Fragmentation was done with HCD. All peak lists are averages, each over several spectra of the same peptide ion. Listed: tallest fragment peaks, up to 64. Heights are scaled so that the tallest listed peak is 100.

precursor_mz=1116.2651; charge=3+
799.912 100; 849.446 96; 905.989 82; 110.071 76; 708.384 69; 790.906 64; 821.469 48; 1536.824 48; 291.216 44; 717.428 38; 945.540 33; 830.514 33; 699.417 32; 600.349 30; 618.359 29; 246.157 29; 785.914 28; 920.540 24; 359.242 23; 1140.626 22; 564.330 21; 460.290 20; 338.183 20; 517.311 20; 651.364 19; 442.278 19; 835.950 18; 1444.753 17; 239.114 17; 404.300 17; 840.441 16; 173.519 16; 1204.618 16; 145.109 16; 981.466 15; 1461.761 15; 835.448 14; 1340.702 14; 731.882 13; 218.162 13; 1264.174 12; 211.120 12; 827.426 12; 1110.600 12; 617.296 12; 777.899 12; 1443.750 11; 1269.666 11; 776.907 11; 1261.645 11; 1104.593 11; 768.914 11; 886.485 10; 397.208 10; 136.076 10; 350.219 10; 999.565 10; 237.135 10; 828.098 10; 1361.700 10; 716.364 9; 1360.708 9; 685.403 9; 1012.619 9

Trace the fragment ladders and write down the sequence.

The neutral mass of the precursor (m/z 1116.2651, 3+) is 3345.773 Da.

y ladder as read from the C-terminus, with water plus a proton (19.018) as the base:
y1 291.216: +272.198 = K(+144.10)
y2 404.300: +113.084 = L/I
y ion 564.330: +160.030 = a gap consistent with C + G
y ion 651.364: +87.034 = S
y ion 708.384: +57.020 = G
y ion 821.469: +113.085 = L/I
y ion 920.540: +99.071 = V
y ion 1140.626: +220.086 = a gap consistent with G + Y
y ion 1269.666: +129.040 = E
y ion 1340.702: +71.036 = A
y ion 1536.824: +196.122 = a gap consistent with P + V
Gap between the last y ion and the whole peptide (MH+): 1809.96 = a stretch of undetermined residues

b-ion ladder, read starting at the N-terminus, from a single proton (1.007):
b1 246.157: +245.150 = T with the terminal +144.10
b2 359.242: +113.085 = L/I
b3 460.290: +101.048 = T
b4 517.311: +57.021 = G
b5 618.359: +101.048 = T
b6 717.428: +99.069 = V
b7 830.514: +113.086 = L/I
b8 945.540: +115.026 = D
b ion 1204.618: +259.078 = a stretch of undetermined residues
b ion 1261.645: +57.027 = G
b ion 1360.708: +99.063 = V
b ion 1461.761: +101.053 = T

b 1461.761 plus y 1536.824 differs from the neutral mass plus two protons by 349.20 = a stretch of undetermined residues

That gives (itraq4)-TLTGTVLD[259.078]GVT[349.20][196.122]AE[220.086]VLGS[160.030]LK(itraq4); these steps do not settle the rest. Each L may be isoleucine.

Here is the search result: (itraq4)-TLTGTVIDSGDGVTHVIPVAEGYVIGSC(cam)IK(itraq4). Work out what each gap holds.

The gap of 259.078 is SGD, calculated 259.080.
The gap of 349.20 is HVI, calculated 349.211.
The gap of 196.122 is PV, calculated 196.121.
The gap of 220.086 is GY, calculated 220.085.
The gap of 160.030 is C(cam), calculated 160.031.
Peptide mass: 3345.773 Da (calculated).

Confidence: 0.99
Annotated peaks:
291.216: y1
404.300: y2
564.330: y3
651.364: y4
708.384: y5
821.469: y6
920.540: y7
1140.626: y9
1269.666: y10
1340.702: y11
1536.824: y13
768.914: y13²⁺
246.157: b1
359.242: b2
460.290: b3
517.311: b4
618.359: b5
717.428: b6
830.514: b7
945.540: b8
1204.618: b11
1261.645: b12
1360.708: b13
1461.761: b14
799.912: b15²⁺
849.446: b16²⁺
905.989: b17²⁺
442.278: b3-H2O
600.349: b5-H2O
699.417: b6-H2O
1443.750: b14-H2O
790.906: b15-H2O²⁺
840.441: b16-H2O²⁺
218.162: a1
1110.600: p-NH3³⁺
211.120: internal TH-CO
237.135: internal HV
239.114: internal TH
338.183: internal VTH
350.219: internal HVI
397.208: internal PVAE
617.296: internal PVAEGY
110.071: imm(H)
136.076: imm(Y)
145.109: tag ion
1361.700: b13 M+1
1444.753: b14-H2O M+1